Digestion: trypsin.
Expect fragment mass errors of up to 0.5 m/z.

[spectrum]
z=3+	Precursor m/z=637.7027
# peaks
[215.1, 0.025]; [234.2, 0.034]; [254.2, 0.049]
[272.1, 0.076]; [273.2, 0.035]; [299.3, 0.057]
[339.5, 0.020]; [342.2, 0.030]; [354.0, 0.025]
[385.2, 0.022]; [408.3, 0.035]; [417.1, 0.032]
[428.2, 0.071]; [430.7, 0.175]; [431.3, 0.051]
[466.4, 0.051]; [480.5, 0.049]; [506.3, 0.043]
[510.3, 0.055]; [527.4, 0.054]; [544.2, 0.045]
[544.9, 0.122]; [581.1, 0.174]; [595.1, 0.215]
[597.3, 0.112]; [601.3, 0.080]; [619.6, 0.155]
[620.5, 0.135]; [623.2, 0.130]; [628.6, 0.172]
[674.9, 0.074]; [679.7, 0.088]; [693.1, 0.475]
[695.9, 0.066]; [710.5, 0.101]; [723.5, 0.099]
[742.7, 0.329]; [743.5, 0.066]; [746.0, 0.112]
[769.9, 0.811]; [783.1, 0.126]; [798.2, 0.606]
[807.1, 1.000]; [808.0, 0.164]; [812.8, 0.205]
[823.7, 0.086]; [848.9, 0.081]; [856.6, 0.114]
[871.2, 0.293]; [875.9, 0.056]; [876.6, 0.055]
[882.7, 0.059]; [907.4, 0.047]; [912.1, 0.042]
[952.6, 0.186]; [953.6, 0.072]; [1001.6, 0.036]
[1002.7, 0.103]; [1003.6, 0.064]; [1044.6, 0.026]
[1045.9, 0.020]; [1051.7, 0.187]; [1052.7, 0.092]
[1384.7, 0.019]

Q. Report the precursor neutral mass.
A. 1910.086 Da, i.e. (m/z − 1.00728) × 3.

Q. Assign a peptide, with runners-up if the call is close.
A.
- [+57.0215]-LKEVPVHVELISYISK (confidence 85%)
- none of these (confidence 15%)

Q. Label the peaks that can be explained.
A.
- 234.2: y2
- 299.3: b2
- 428.2: b3
- 430.7: b7 2+
- 480.5: b8 2+
- 527.4: b4
- 544.9: b9 2+
- 581.1: y15 3+
- 595.1: y10 2+
- 597.3: y5
- 601.3: b10 2+
- 693.1: y12 2+
- 710.5: y6
- 723.5: b6
- 742.7: y13 2+
- 783.1: b13 2+
- 798.2: y14-H2O 2+
- 807.1: y14 2+
- 823.7: y7
- 871.2: y15 2+
- 952.6: y8
- 953.6: y8 isotope
- 1051.7: y9
- 1052.7: y9 isotope
- 1384.7: y12

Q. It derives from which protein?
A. Uncharacterized protein (NWMN_0647, A0A0H3K6N5), residues 82 to 97.

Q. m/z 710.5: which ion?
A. That peak, m/z 710.5, is y6: the last 6 residues (ISYISK), charge 1+.

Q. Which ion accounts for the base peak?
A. m/z 807.1 is due to y14 2+, that is, the last 14 residues (EVPVHVELISYISK), charge 2+.